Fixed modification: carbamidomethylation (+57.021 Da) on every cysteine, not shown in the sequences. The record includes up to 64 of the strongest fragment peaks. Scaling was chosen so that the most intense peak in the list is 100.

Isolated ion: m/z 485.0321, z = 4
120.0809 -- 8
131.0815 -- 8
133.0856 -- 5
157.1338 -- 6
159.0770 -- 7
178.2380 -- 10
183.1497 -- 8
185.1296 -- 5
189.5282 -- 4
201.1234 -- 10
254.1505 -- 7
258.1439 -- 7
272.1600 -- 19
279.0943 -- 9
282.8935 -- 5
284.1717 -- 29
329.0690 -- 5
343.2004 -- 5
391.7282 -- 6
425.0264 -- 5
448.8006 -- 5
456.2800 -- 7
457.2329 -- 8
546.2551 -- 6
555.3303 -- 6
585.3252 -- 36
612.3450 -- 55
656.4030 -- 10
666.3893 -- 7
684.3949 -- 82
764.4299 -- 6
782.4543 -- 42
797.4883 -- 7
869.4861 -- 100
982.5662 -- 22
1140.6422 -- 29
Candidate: KVDLEVISALSGLGATVHK
Confidence: 99%
Competing matches: nothing close
Modifications: none | Elemental formula: C86H149N23O27 | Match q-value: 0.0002 | Measured neutral mass: 1936.099 Da
Annotated peaks:
284.17 y2 +HK
555.33 y5 +ATV
612.35 y6 +G
782.45 y8 +GL
391.73 y8++
869.49 y9 +S
982.57 y10 +L
1140.64 y12 +SA
343.20 b3 +KVD
456.28 b4 +L
585.33 b5 +E
684.39 b6 +V
797.49 b7 +I
764.43 y8-H2O
666.39 b6-H2O
656.40 a6
131.08 internal SA-CO
157.13 internal AL-CO
159.08 internal SA
185.13 internal AL
201.12 internal IS
254.15 internal ISA-H2O
258.14 internal LSG
272.16 internal ISA
457.23 internal VDLE

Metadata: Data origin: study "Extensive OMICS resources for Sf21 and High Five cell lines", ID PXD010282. The study covers Spodoptera frugiperda and Trichoplusia ni. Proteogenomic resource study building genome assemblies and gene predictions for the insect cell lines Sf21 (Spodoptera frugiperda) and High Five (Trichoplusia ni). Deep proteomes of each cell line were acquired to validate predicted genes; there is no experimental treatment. Conditions of this sample: strain: High Five; material: cells; extract: tryptic peptides, high pH reversed-phase prefractionated; method: MaxQuant Andromeda peak list, HCD FTMS. The protease here was trypsin. Peaks come from MaxQuant's processed lists, in which most multiply charged fragments are given as 1+.